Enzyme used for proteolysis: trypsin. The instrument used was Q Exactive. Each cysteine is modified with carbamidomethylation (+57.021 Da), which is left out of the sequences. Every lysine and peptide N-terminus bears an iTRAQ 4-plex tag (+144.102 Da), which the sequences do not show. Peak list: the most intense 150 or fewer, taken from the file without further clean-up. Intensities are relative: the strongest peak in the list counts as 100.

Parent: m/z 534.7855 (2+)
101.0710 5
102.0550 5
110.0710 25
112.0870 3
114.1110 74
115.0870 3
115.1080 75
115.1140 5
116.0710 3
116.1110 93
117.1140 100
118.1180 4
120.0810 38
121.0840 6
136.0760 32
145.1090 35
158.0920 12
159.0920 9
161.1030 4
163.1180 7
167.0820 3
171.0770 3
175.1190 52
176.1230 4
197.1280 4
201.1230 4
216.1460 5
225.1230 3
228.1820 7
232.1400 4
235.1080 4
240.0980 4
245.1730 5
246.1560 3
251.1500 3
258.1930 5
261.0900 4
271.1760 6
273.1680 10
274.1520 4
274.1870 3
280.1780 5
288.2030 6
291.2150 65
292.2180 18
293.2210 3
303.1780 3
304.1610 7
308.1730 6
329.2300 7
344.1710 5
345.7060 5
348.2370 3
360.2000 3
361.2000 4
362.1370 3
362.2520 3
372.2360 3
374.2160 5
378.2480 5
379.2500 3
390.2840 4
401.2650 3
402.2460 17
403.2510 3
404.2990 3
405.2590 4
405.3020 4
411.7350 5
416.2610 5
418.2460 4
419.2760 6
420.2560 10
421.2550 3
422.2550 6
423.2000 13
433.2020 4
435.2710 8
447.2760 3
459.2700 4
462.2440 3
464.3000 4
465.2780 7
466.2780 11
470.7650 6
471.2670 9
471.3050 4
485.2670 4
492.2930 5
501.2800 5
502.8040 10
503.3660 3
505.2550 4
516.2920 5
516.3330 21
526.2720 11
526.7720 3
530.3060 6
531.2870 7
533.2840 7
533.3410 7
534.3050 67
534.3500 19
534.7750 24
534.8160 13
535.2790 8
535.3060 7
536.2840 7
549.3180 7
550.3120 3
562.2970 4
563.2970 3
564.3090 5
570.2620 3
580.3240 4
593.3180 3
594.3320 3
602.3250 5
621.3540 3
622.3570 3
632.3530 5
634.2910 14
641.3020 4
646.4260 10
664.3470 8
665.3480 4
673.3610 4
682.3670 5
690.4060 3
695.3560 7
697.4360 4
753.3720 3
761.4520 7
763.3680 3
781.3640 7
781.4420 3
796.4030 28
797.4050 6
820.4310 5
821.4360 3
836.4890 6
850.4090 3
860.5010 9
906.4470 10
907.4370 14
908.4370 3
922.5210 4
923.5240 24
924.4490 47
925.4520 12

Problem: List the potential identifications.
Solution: QTMEFLR
Certainty: 0.99
Also possible: none in contention

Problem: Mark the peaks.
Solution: 117.1140 (reporter); 116.1110 (reporter); 115.1080 (reporter); 114.1110 (reporter); 175.1190 (y1); 120.0810 (immonium F); 145.1090 (cleaved tag); 796.4030 (y6); 158.0920 (y1-NH3); 526.2720 (prec-NH3(2+)); 273.1680 (b1); 435.2710 (y3); 781.3640 (b5); 695.3560 (y5); 797.4050 (y6 isotope); 121.0840 (immonium F isotope); 288.2030 (y2); 271.1760 (y2-NH3); 245.1730 (a1); 115.1140 (reporter); 101.0710 (immonium Q); 564.3090 (y4); 102.0550 (immonium E); 374.2160 (b2); 505.2550 (b3); 176.1230 (y1 isotope); 418.2460 (y3-NH3); 118.1180 (reporter isotope); 362.1370 (internal TME); 526.7720 (prec-NH3(2+) isotope); 112.0870 (immonium R-NH3); 753.3720 (a5)

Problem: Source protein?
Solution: Ubiquilin-3 (Ubqln3, Q8C5U9), residues 219 to 225.